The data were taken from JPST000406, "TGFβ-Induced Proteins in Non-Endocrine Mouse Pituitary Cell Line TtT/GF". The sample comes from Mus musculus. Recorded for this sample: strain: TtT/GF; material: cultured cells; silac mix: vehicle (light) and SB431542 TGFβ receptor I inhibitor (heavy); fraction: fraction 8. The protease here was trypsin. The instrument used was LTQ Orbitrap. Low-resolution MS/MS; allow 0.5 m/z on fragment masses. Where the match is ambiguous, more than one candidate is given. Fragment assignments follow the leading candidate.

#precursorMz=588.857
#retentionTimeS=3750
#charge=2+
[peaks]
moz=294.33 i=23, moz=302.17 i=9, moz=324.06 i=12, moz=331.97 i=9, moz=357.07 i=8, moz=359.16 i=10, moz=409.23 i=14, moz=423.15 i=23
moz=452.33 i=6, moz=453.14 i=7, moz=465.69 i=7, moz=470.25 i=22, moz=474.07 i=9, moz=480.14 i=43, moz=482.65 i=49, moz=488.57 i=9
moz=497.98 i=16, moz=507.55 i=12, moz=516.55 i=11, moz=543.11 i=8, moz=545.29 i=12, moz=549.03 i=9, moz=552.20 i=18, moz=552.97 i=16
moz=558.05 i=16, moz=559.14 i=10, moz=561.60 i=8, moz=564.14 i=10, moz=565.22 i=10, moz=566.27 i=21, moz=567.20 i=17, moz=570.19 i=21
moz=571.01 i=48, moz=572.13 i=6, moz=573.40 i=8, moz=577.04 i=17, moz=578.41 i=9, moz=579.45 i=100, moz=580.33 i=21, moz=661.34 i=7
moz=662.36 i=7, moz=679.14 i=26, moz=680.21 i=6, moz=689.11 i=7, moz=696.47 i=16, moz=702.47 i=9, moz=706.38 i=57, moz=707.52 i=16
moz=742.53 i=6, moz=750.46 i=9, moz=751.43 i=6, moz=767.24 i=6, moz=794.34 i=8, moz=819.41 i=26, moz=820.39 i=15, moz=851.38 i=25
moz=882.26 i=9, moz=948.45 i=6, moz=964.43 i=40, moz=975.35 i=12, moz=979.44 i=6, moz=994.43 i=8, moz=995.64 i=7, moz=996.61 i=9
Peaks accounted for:
mz,ion
294.33,y2 +IR[+6.0201]
565.22,y5 +SLA
679.14,y6 +N
851.38,y8 +GD
964.43,y9 +L
482.65,y9^2+
996.61,b10
661.34,y6-H2O
662.36,y6-NH3
480.14,b5-H2O
979.44,b10-NH3
579.45,p-H2O^2+
680.21,y6 M+1
Peptide call: LVLGDNSLAIR[+6.0201] (near certain)
Modifications: a heavy SILAC label on R11
Formula: C45[13C]6H91N15O16
Share of listed intensity explained: 34%
Bond coverage: 6 of 10
Protein match: Aspartate aminotransferase, cytoplasmic (Got1, P05201)
Position in protein: 87-97
Species: Mus musculus
Residues the ladder does not order: L1-V2, G4-D5, S7-A9